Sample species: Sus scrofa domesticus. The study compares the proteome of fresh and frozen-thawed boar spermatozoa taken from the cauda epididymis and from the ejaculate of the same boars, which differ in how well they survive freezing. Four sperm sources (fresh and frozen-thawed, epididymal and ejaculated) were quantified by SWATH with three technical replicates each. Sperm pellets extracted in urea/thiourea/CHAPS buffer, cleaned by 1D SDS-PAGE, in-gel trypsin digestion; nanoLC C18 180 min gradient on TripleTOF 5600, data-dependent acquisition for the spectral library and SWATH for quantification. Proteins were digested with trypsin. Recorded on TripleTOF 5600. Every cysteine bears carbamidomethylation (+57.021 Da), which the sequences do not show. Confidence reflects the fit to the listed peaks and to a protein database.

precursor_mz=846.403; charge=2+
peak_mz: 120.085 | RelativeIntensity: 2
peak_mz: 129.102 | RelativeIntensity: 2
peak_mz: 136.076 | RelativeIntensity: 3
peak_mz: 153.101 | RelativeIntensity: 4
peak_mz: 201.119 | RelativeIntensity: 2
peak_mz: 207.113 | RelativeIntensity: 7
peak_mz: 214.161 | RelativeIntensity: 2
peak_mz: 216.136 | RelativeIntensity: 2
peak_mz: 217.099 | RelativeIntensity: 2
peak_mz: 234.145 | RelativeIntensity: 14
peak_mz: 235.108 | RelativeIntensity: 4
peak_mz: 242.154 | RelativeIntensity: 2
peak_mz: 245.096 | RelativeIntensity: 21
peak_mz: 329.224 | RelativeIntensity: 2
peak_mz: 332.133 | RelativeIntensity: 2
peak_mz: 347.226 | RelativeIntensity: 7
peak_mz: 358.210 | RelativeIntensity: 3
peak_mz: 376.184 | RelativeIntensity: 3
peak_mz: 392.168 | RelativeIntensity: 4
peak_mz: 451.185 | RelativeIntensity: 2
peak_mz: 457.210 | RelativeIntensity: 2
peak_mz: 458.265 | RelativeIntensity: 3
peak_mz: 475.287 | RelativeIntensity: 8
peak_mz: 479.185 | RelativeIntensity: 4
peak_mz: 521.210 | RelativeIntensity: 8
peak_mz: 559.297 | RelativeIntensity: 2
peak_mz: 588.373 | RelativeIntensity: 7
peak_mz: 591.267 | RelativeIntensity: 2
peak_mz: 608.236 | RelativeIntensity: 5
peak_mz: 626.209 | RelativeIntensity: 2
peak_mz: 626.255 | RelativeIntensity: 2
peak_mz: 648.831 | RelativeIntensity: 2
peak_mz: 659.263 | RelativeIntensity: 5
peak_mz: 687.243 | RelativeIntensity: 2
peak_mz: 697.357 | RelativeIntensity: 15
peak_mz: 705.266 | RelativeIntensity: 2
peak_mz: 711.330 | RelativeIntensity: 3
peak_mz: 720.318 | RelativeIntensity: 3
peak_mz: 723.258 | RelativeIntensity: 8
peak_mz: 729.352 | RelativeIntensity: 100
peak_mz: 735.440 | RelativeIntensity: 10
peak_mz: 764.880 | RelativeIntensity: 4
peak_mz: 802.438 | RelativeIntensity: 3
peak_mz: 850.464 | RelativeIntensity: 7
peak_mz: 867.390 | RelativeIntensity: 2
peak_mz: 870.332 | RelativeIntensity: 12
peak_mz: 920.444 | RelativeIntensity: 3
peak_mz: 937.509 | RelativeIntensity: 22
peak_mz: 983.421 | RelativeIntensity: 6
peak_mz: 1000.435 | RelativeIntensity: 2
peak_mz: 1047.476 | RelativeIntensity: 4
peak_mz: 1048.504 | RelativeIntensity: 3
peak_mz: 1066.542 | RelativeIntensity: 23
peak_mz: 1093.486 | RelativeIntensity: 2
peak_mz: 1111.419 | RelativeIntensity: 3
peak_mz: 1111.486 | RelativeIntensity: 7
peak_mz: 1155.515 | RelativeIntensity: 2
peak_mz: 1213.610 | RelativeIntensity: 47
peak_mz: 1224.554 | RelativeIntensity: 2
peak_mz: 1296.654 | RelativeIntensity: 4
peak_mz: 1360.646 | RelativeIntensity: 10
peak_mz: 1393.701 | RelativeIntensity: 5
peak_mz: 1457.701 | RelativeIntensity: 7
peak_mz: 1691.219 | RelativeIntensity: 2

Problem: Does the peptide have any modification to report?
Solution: Yes. On the peptide: oxidation on M4.

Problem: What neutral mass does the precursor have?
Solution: Neutral mass = 2 × (m/z − 1.00728) = 1690.791 Da.

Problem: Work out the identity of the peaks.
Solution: y12^2 at 729.352 | y10 at 1213.610 | y9 at 1066.542 | y8 at 937.509 | internal-PM[Oxidation] at 245.096 | y12-CH4SO^2 at 697.357 | y2 at 234.145 | y11 at 1360.646 | y6 at 735.440 | internal-PM[Oxidation]FE at 521.210 | y4 at 475.287 | a2 at 207.113 | y12 at 1457.701 | y5 at 588.373 | y3 at 347.226 | y7 at 850.464 | internal-PM[Oxidation]FES at 608.236 | y12-CH4SO at 1393.701 | b2 at 235.108 | y11-CH4SO at 1296.654 | y13^2 at 764.880 | y4-NH3 at 458.265 | immonium Y at 136.076 | internal-DFI at 376.184 | y2-H2O at 216.136 | y1-H2O at 129.102 | b2-H2O at 217.099

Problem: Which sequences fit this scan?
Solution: YAPM[Oxidation]FESDFIQISK (high)

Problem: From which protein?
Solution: Golgi associated RAB2B interactor family member 3 (GARIN3, F1RQD7), residues 47 to 60; the same sequence is also encoded elsewhere (other genes: 1).

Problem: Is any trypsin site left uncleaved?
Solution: Missed cleavages: none.

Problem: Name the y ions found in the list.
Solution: y2, y3, y4, y5, y6, y7, y8, y9, y10, y11, y12 and y13.